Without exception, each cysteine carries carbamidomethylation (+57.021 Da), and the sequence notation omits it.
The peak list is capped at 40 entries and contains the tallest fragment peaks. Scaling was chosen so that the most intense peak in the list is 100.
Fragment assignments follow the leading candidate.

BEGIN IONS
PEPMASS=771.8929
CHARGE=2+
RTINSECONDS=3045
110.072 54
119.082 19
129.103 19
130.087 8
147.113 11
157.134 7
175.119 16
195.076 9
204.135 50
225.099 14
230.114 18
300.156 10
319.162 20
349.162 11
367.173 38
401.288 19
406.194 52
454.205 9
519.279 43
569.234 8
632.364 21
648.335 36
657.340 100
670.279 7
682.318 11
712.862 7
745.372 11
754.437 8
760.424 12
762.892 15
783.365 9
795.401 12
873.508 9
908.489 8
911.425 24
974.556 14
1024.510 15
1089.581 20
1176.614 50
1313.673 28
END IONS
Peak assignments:
657.340  y12++
110.072  imm(H)
406.194  y4+
204.135  y2+
1176.614  y11+
519.279  y5+
367.173  b3+
648.335  y12-H2O++
1313.673  y12+
911.425  b8+
632.364  y6+
319.162  y3+
1089.581  y10+
129.103  y1-H2O+
230.114  b2+
762.892  p-H2O++
1024.510  b9+
225.099  int HS
974.556  y9+
760.424  y7+
147.113  y1+
349.162  b3-H2O+
454.205  b4+
783.365  b7+
873.508  y8+
569.234  b5+
130.087  y1-NH3+
712.862  y13-NH3++
670.279  b6+
Call: TQHSDTLQILSDGK
Reliability: 99%
Could also be: none
Intensity explained: 85%
Cleavages seen: 12 of 13
From protein: ATP synthase subunit alpha (atpA_1, D8DY97)
Residues whose order the peaks leave open: T1-Q2

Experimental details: Sampled organism(s): Segatella baroniae B14. Experimental condition: strain: B14; material: cells; medium: M2-B. Enzyme used for proteolysis: trypsin. Instrument: Q Exactive HF, HCD.